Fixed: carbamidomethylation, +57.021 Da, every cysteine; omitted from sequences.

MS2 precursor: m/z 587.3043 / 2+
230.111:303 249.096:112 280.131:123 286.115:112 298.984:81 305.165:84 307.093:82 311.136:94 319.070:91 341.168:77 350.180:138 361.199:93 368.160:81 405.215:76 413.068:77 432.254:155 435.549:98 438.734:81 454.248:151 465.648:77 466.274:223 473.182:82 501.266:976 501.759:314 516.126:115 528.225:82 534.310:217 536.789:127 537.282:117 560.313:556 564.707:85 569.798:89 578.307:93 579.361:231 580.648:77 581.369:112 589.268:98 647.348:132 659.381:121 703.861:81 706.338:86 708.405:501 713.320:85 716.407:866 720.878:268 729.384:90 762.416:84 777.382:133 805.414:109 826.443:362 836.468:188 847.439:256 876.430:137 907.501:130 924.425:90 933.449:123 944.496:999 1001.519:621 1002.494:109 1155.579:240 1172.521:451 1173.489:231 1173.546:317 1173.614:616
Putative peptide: TAGPMGVQSAVR [very strong]
Modifications: none
Molecular formula: C48H84N16O16S
Calculated monoisotopic mass: 1172.5972 Da
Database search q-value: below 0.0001
Observed mass: 1172.594 Da
Order not fixed by the main ion series: S9-R12
Marked peaks:
432.254: y4+
560.313: y5+
659.381: y6+
716.407: y7+
847.439: y8+
944.496: y9+
1001.519: y10+
501.266: y10++
536.789: y11++
230.111: b3+
578.307: precursor-H2O++

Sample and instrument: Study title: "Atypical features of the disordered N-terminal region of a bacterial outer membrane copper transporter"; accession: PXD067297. In terms of species, the sample is from Caulobacter vibrioides NA1000. Sample conditions: strain: NA1000; medium: PYE. The protease used was trypsin. Measurements were performed with timsTOF Pro as the instrument.